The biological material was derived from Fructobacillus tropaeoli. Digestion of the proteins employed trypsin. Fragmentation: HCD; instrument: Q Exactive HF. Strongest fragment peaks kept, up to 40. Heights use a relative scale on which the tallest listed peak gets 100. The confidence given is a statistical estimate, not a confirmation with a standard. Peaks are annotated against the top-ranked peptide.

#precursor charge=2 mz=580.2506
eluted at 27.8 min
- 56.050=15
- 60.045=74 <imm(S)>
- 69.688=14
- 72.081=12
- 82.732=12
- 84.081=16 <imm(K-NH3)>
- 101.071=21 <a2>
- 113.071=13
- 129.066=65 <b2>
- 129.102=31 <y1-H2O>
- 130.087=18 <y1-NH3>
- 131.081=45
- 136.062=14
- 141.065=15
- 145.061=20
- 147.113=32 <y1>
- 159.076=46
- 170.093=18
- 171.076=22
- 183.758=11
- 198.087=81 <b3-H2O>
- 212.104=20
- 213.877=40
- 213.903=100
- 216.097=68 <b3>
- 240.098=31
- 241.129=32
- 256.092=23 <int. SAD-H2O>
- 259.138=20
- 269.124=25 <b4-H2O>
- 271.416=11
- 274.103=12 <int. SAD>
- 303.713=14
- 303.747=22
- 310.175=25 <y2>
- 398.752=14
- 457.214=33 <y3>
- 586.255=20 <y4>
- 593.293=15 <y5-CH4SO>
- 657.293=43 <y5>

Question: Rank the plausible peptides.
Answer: AGSADTAEM(+15.99)YK [99%]

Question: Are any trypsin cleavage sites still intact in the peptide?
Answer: Zero missed sites.

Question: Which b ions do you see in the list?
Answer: b2 and b3.

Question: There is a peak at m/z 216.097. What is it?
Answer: That peak, m/z 216.097, is b3: the first 3 residues (AGS), charge 1+.